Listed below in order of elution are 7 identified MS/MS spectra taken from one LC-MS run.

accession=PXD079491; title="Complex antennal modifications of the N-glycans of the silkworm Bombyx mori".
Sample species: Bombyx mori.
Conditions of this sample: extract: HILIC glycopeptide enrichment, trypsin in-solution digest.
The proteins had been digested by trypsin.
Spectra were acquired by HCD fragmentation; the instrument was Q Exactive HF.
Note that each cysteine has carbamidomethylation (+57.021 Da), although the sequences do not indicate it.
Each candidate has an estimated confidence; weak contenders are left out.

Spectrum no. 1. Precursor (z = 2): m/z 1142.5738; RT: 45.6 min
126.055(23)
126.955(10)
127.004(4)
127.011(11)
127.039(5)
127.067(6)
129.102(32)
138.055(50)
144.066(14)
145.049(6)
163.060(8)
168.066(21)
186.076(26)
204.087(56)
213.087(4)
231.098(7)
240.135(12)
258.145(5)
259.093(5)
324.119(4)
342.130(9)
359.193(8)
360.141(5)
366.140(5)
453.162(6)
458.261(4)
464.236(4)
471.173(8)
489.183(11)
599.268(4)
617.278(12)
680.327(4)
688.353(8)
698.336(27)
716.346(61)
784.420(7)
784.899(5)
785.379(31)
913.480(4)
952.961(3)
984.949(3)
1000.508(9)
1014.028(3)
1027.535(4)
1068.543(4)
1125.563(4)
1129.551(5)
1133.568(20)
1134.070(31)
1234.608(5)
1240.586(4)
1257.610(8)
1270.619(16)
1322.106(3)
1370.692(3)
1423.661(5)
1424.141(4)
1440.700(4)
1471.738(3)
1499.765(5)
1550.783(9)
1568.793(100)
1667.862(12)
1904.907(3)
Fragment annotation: y4+ at 464.236 | y7+ +PSH at 785.379 | y8+ +K at 913.480 | y9+ +S at 1000.508 | y10+ +E at 1129.551 | y11+ +Q at 1257.610 | y12+ +I at 1370.692 | y13+ +T at 1471.738 | y14+ +P at 1568.793 | y14++ at 784.899 | y15+ +V at 1667.862 | b2+ +EE at 259.093 | b3+ +T at 360.141 | b4+ +E at 489.183 | b5+ +K at 617.278 | b6+ +V at 716.346 | b9+ +PTI at 1027.535 | b13+ at 1499.765 | y1-H2O+ at 129.102 | y11-NH3+ at 1240.586 | y14-H2O+ at 1550.783 | b3-H2O+ at 342.130 | b4-H2O+ at 471.173 | b5-H2O+ at 599.268 | b6-H2O+ at 698.336 | a2+ at 231.098 | a6+ at 688.353 | prec-H2O++ at 1133.568 | int. EK-H2O at 240.135 | int. EK at 258.145 | int. TEK at 359.193 | int. TEKV at 458.261 | prec-H2O++ isotope at 1134.070
Suggested sequence: EETEKVPTIQESKPSHETSK
Posterior probability: 99%
Calculated monoisotopic mass: 2283.1230 Da
Intensity explained: 59%

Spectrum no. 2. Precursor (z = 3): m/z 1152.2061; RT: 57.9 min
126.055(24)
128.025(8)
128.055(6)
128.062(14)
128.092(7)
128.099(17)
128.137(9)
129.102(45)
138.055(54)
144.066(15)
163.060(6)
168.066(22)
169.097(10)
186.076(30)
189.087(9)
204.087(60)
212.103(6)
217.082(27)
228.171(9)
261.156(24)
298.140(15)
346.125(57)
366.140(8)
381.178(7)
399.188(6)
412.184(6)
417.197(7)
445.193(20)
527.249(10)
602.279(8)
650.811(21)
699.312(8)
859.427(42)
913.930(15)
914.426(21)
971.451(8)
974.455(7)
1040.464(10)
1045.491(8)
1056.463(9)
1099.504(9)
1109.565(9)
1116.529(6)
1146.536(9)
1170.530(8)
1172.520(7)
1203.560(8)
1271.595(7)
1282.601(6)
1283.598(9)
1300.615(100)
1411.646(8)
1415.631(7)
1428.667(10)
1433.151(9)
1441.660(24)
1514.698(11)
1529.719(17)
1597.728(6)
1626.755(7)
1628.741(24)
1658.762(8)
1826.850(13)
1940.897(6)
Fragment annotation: y2+ +NK at 261.156 | y5+ +PED at 602.279 | y7+ +TR at 859.427 | y8+ +D at 974.455 | y9+ +A at 1045.491 | y10+ +A at 1116.529 | y11+ +S at 1203.560 | y12+ +P at 1300.615 | y12++ at 650.811 | y13+ +Q at 1428.667 | y14+ +T at 1529.719 | y15+ +E at 1658.762 | y17+ +PA at 1826.850 | y17++ at 913.930 | y18+ +N at 1940.897 | y28++ at 1441.660 | b2+ +SE at 217.082 | b3+ +E at 346.125 | b4+ +V at 445.193 | b11+ at 1170.530 | b14+ +SGT at 1415.631 | b15+ +V at 1514.698 | b16+ +N at 1628.741 | b31++ at 1597.728 | y1-H2O+ at 129.102 | y12-H2O+ at 1282.601 | y12-NH3+ at 1283.598 | y13-NH3+ at 1411.646 | y28-NH3++ at 1433.151 | b14-H2O++ at 699.312 | a2+ at 189.087 | a4+ at 417.197 | prec-NH3+++ at 1146.536 | int. PA at 169.097 | int. NP at 212.103 | int. VK at 228.171 | int. PAE at 298.140 | int. PAET at 399.188 | int. NPAE at 412.184 | int. PAETQ at 527.249 | y17++ isotope at 914.426
Suggested sequence: SEEVKPEDANASGTVNPAETQPSAADTRPEDNK
Posterior probability: 99%
Calculated monoisotopic mass: 3453.5768 Da
Intensity explained: 66%

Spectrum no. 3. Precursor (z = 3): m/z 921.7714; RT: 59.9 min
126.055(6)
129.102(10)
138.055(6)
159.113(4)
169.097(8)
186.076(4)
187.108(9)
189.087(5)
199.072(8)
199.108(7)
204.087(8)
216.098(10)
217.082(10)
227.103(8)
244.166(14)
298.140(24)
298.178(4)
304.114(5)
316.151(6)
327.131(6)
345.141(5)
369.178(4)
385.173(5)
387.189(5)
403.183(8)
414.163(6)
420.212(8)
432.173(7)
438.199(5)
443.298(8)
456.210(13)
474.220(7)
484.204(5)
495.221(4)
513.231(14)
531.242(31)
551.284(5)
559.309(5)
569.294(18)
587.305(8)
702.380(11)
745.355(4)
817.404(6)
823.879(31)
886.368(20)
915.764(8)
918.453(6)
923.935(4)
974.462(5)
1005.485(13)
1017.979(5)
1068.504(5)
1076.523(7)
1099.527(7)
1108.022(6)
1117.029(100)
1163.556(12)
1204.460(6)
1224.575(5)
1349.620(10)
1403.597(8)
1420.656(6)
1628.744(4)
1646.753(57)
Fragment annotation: y2+ +PK at 244.166 | y4+ +AK at 443.298 | y7+ +SGD at 702.380 | y8+ +D at 817.404 | y9+ +T at 918.453 | y10+ +S at 1005.485 | y11+ +A at 1076.523 | y12+ +S at 1163.556 | y14+ +GE at 1349.620 | y15+ +A at 1420.656 | y17+ +PE at 1646.753 | y17++ at 823.879 | y19++ +SI at 923.935 | y20++ +T at 974.462 | y21++ +S at 1017.979 | y22++ +T at 1068.504 | y23++ +P at 1117.029 | y25++ +SQ at 1224.575 | b2+ +VS at 187.108 | b3+ +E at 316.151 | b4+ +S at 403.183 | b5+ +Q at 531.242 | y1-H2O+ at 129.102 | y17-H2O+ at 1628.744 | y23-H2O++ at 1108.022 | b2-H2O+ at 169.097 | b3-H2O+ at 298.140 | b4-H2O+ at 385.173 | b5-H2O+ at 513.231 | b11-H2O+ at 1099.527 | a2+ at 159.113 | prec-H2O+++ at 915.764 | int. TS at 189.087 | int. SE-H2O at 199.072 | int. PT at 199.108 | int. SQ at 216.098 | int. SE at 217.082 | int. PE at 227.103 | int. SIP at 298.178 | int. SES at 304.114 | int. ESQ-H2O at 327.131 | int. ESQ at 345.141 | int. PTST at 387.189 | int. SESQ at 432.173 | int. PTSTS at 474.220 | int. PEAGE at 484.204 | int. PTSTSI at 587.305
Suggested sequence: VSESQPTSTSIPEAGESASTDSGDAKPK
Posterior probability: 99%
Calculated monoisotopic mass: 2762.2730 Da
Intensity explained: 81%

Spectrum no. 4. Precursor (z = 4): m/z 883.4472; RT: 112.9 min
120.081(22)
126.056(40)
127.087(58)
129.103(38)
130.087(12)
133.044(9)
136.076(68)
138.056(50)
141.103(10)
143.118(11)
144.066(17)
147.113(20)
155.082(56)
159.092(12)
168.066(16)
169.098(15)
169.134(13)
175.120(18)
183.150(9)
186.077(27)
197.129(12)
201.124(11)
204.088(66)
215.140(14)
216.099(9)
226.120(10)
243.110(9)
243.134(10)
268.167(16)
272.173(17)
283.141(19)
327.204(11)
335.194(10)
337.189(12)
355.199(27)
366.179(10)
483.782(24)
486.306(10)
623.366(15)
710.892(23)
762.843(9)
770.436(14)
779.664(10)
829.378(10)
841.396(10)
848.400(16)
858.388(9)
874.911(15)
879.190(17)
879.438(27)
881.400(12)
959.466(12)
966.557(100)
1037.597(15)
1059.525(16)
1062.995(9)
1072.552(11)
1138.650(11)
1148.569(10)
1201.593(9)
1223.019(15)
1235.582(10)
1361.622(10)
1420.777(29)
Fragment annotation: y1+ +R at 175.120 | y2+ +P at 272.173 | y4+ +TL at 486.306 | y5+ +H at 623.366 | y6+ +F at 770.436 | y8+ +PV at 966.557 | y8++ at 483.782 | y9+ +A at 1037.597 | y10+ +T at 1138.650 | y13+ +PAN at 1420.777 | y13++ at 710.892 | y29+++ at 1059.525 | b2+ +GP at 155.082 | b3+ +L at 268.167 | b4+ +S at 355.199 | b12+ at 1235.582 | b4-H2O+ at 337.189 | a2+ at 127.087 | a4+ at 327.204 | prec-NH3++++ at 879.190 | int. AP-CO at 141.103 | int. AP at 169.098 | int. PV-CO at 169.134 | int. PV at 197.129 | int. LS at 201.124 | int. TL at 215.140 | int. QS at 216.099 | int. QN at 243.110 | int. NAP at 283.141 | immonium F at 120.081 | immonium Y at 136.076 | prec-NH3++++ isotope at 879.438
Suggested sequence: GPLSPNNAPHYSPGYQNQSTPANTAPVFHTLPR
Posterior probability: 90%
Calculated monoisotopic mass: 3529.7127 Da
Intensity explained: 58%

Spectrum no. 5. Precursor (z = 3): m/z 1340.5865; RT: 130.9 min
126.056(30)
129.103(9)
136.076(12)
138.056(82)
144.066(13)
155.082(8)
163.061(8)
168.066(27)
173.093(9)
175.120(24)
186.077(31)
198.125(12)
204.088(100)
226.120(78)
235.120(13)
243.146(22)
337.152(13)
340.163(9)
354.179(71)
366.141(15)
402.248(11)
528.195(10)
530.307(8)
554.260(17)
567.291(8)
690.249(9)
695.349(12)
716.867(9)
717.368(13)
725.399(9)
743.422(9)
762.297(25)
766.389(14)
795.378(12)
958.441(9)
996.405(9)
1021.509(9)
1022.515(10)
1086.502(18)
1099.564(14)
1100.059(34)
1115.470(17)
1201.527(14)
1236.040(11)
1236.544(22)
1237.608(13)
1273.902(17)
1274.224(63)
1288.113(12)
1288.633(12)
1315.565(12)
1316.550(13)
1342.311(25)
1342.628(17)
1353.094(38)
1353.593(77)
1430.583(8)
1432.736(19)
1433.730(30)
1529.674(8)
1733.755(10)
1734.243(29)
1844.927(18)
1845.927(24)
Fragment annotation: y1+ +R at 175.120 | y6+ at 795.378 | y7+ +Y at 958.441 | y8+ +Q at 1086.502 | y9+ +D at 1201.527 | y10+ +D at 1316.550 | y12+ +VN at 1529.674 | y20++ at 1236.040 | y22++ +PH at 1353.094 | b5+ at 554.260 | b15+ at 1733.755 | a2+ at 173.093 | immonium Y at 136.076 | y20++ isotope at 1236.544 | y22++ isotope at 1353.593
Suggested sequence: AEPQQPQEEYDPHPSYQFGFDVNDDQYTNYQNR
Posterior probability: 90%
Calculated monoisotopic mass: 4018.6943 Da
Intensity explained: 22%

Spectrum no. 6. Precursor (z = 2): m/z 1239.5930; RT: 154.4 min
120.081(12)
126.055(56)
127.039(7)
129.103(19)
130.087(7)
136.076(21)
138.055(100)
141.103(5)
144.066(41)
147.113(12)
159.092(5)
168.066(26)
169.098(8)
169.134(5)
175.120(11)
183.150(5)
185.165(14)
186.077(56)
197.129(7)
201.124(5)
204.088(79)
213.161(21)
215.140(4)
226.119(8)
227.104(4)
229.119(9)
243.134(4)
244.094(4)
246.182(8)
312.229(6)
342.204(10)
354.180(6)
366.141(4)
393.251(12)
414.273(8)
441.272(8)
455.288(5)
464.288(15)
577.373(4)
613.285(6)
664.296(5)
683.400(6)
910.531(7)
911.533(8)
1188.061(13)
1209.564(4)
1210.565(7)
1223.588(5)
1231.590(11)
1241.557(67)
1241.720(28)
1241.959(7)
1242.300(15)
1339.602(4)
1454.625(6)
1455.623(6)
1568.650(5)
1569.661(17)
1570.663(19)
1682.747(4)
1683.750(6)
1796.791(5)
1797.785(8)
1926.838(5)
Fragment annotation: y1+ +K at 147.113 | y2+ +V at 246.182 | y3+ +F at 393.251 | y4+ +A at 464.288 | y5+ +I at 577.373 | y10+ at 1209.564 | y13+ +DDE at 1568.650 | b2+ +VL at 213.161 | b3+ +V at 312.229 | b4+ +E at 441.272 | b6+ +LE at 683.400 | b8+ +NI at 910.531 | y1-H2O+ at 129.103 | y1-NH3+ at 130.087 | a2+ at 185.165 | immonium F at 120.081
Suggested sequence: VLVELENIDDECDQNDIAFVK
Posterior probability: 99%
Calculated monoisotopic mass: 2477.1632 Da
Intensity explained: 17%

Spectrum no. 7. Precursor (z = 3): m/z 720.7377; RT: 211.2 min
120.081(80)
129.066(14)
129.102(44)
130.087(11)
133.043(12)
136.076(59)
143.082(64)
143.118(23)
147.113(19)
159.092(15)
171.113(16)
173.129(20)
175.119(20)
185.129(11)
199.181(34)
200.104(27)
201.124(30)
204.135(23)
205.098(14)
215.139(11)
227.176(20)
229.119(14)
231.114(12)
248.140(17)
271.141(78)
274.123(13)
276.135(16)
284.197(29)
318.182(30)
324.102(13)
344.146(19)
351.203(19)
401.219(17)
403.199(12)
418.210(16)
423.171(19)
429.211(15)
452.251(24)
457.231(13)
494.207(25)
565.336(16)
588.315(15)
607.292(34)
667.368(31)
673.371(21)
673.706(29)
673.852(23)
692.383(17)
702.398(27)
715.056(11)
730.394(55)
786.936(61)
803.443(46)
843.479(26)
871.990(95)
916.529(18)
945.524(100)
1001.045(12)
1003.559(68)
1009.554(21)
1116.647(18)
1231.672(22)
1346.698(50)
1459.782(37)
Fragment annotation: y1+ +K at 147.113 | y2+ +G at 204.135 | y3+ +F at 351.203 | y4+ +T at 452.251 | y5+ +L at 565.336 | y6+ +H at 702.398 | y7+ +T at 803.443 | y8+ +I at 916.529 | y9+ +S at 1003.559 | y10+ +I at 1116.647 | y11+ +D at 1231.672 | y12+ +D at 1346.698 | y12++ at 673.852 | y13+ +L at 1459.782 | y13++ at 730.394 | y14++ +I at 786.936 | y15++ +L at 843.479 | y16++ +G at 871.990 | y17++ +F at 945.524 | y18++ +Q at 1009.554 | y18+++ at 673.371 | b2+ +AA at 143.082 | b3+ +Q at 271.141 | b4+ +F at 418.210 | b6+ +GL at 588.315 | y1-H2O+ at 129.102 | y1-NH3+ at 130.087 | y18-NH3++ at 1001.045 | prec-NH3+++ at 715.056 | int. GL-CO at 143.118 | int. GL at 171.113 | int. IS-CO at 173.129 | int. LI-CO at 199.181 | int. AQ at 200.104 | int. IS at 201.124 | int. FG at 205.098 | int. IT at 215.139 | int. LI at 227.176 | int. LD at 229.119 | int. QF-CO at 248.140 | int. QF at 276.135 | int. GLI at 284.197 | int. FGL at 318.182 | int. LDD at 344.146 | int. ILDD at 457.231 | immonium F at 120.081 | y18+++ isotope at 673.706
Suggested sequence: AAQFGLILDDISITHLTFGK
Posterior probability: 99%
Calculated monoisotopic mass: 2159.1627 Da
Intensity explained: 81%